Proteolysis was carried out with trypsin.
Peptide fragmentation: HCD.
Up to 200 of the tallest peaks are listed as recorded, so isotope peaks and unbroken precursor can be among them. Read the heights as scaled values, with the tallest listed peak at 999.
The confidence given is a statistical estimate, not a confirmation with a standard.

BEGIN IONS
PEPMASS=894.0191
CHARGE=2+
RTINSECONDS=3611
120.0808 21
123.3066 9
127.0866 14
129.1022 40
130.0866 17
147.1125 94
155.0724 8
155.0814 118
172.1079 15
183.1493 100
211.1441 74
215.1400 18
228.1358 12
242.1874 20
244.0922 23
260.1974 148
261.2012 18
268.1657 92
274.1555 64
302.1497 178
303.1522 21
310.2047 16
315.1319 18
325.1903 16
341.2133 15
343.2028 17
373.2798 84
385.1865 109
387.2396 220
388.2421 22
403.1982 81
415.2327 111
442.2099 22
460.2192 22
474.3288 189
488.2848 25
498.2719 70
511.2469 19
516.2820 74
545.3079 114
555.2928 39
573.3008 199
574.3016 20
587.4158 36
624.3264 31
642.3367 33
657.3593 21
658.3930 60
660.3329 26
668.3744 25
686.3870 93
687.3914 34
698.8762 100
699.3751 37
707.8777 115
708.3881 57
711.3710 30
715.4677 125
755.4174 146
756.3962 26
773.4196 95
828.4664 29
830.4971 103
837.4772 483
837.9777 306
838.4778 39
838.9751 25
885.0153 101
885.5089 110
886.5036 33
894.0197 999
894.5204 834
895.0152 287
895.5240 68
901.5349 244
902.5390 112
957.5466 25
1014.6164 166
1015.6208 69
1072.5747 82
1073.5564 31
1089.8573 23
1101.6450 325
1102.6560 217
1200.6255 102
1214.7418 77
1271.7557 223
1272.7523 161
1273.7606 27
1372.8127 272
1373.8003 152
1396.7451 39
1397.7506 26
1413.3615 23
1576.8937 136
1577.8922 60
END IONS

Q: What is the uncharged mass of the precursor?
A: Taking the proton mass 1.00728 off the m/z and then multiplying by 2 gives 1786.024 Da.

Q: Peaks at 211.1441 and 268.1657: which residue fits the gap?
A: The spacing comes out at 57.0216. That corresponds to glycine (G), residue mass 57.0215.

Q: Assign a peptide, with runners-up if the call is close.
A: LPGFTGLSIADQITLLK, secure, 99%

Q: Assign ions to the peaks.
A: 147.1125: y1, 260.1974: y2, 373.2798: y3, 474.3288: y4, 587.4158: y5, 715.4677: y6, 830.4971: y7, 901.5349: y8, 1014.6164: y9, 1101.6450: y10, 1214.7418: y11, 1271.7557: y12, 1372.8127: y13, 1576.8937: y15, 837.4772: y16^2, 211.1441: b2, 268.1657: b3, 415.2327: b4, 516.2820: b5, 573.3008: b6, 686.3870: b7, 773.4196: b8, 957.5466: b10, 1072.5747: b11, 1200.6255: b12, 129.1022: y1-H2O, 130.0866: y1-NH3, 242.1874: y2-H2O, 828.4664: y16-H2O^2, 498.2719: b5-H2O, 555.2928: b6-H2O, 668.3744: b7-H2O, 1396.7451: b14-H2O, 183.1493: a2, 387.2396: a4, 488.2848: a5, 545.3079: a6, 658.3930: a7, 885.0153: parent-H2O^2, 894.0197: parent^2, 127.0866: int(PG-CO), 155.0814: int(PG), 215.1400: int(IT), 244.0922: int(DQ), 302.1497: int(PGF), 315.1319: int(ADQ), 403.1982: int(PGFT), 460.2192: int(PGFTG), 120.0808: F immonium, 261.2012: y2 iso1, 303.1522: int(PGF) iso1, 388.2421: a4 iso1, 574.3016: b6 iso1, 687.3914: b7 iso1, 837.9777: y16^2 iso1, 838.4778: y16^2 iso2, 838.9751: y16^2 iso3, 894.5204: parent^2 iso1, 895.0152: parent^2 iso2, 895.5240: parent^2 iso3, 902.5390: y8 iso1, 1015.6208: y9 iso1, 1102.6560: y10 iso1, 1272.7523: y12 iso1, 1273.7606: y12 iso2, 1397.7506: b14-H2O iso1, 1577.8922: y15 iso1

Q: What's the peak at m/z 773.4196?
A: m/z 773.4196 corresponds to b8, i.e. the first 8 residues (LPGFTGLS), charge 1+.

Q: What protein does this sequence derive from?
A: Retinoic acid receptor gamma (RARG, P13631), residues 248 to 264.

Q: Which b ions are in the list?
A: b2, b3, b4, b5, b6, b7, b8, b10, b11 and b12.